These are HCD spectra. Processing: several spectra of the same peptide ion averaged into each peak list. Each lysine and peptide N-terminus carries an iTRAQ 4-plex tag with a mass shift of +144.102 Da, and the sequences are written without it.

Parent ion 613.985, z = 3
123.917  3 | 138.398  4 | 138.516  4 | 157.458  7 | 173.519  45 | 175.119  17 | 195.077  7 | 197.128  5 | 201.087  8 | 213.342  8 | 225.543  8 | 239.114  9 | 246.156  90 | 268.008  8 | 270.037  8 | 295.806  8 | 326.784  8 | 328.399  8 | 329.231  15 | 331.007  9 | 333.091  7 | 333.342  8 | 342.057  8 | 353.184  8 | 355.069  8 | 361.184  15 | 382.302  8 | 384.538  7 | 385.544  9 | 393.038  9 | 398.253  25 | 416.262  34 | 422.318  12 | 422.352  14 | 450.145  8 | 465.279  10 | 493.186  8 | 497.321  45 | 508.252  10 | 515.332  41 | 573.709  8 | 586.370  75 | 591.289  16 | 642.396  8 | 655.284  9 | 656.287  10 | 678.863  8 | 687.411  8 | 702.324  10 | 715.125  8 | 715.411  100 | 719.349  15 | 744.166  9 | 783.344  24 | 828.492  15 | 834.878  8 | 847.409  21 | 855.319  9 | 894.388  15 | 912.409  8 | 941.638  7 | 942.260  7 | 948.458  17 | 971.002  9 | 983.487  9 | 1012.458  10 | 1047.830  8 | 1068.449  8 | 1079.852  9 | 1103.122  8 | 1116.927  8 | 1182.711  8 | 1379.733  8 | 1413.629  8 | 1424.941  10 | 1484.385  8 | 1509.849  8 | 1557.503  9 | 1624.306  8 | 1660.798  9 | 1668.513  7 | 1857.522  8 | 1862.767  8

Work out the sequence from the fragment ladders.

In neutral form, the 3+ precursor at m/z 613.985 has a mass of 1838.933 Da.

y ladder (C-terminus first), start = water + proton (19.018):
y1 175.119: +156.101 = R
y2 246.156: +71.037 = A
y3 361.184: +115.028 = D
y4 508.252: +147.068 = F
y5 655.284: +147.032 = M(+15.99)
y6 783.344: +128.060 = Q
y8 1012.458: +229.114 = a gap, perhaps Q + T
The last y ion falls 827.48 short of MH+, which corresponds to an unassigned stretch

b series, N-terminal end first, starting from the mass of a proton (1.007):
b2 329.231: +328.224 = a gap, perhaps A + L/I, after taking off the terminal +144.10
b3 416.262: +87.031 = S
b4 515.332: +99.070 = V
b5 586.370: +71.038 = A
b6 715.411: +129.041 = E
b7 828.492: +113.081 = L/I

From these steps alone: <328.224>SVAEL<229.114>QM(+15.99)FDAR. I and L are not distinguished.

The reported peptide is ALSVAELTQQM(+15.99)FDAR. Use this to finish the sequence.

The gap of 328.224 is (+144.10)-AL, calculated 328.223.
The gap of 229.114 is TQ, calculated 229.106.
Its calculated mass is 1838.932 Da, and the precursor gives 1838.933.

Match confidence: 0.99
Peak labels: 175.119: y1, 246.156: y2, 361.184: y3, 508.252: y4, 655.284: y5, 783.344: y6, 1012.458: y8, 329.231: b2, 416.262: b3, 515.332: b4, 586.370: b5, 715.411: b6, 828.492: b7, 591.289: y5-CH4SO, 719.349: y6-CH4SO, 847.409: y7-CH4SO, 948.458: y8-CH4SO, 398.253: b3-H2O, 497.321: b4-H2O, 687.411: a6, 201.087: int. AE